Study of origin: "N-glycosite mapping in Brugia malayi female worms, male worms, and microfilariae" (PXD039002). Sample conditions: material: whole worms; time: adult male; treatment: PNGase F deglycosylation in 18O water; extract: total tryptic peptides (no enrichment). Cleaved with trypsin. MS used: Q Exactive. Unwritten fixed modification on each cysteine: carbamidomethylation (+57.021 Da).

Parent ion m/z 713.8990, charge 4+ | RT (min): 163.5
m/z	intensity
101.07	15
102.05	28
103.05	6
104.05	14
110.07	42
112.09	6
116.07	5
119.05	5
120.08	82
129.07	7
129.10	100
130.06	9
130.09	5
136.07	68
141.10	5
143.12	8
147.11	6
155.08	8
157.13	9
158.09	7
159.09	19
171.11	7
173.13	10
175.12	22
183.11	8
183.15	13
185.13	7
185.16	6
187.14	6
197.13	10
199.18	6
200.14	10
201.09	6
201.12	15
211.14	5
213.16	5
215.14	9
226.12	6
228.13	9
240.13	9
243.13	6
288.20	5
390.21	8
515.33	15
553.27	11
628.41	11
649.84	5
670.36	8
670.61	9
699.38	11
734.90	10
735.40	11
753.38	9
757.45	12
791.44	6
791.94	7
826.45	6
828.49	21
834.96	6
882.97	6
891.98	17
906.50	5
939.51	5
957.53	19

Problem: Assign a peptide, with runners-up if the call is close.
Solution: LSDRDKIDELLVALSNIEAEINLLR (firm)

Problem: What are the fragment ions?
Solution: y1 (175.12) | y2 (288.20) | y4 (515.33) | y5 (628.41) | y6 (757.45) | y7 (828.49) | y8 (957.53) | b2 (201.12) | b11^2 (649.84) | b12^2 (699.38) | b13^2 (734.90) | b14^2 (791.44) | b15^2 (834.96) | b16^2 (891.98) | y1-17 (158.09) | y8-18 (939.51) | b2-18 (183.11) | b16-18^2 (882.97) | a2 (173.13) | immonium E (102.05) | immonium R-17 (112.09) | b13^2 isotope (735.40) | b14^2 isotope (791.94)

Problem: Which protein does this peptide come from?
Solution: Bm3908 (Bm3908, A0A0H5SA23), residues 161 to 185.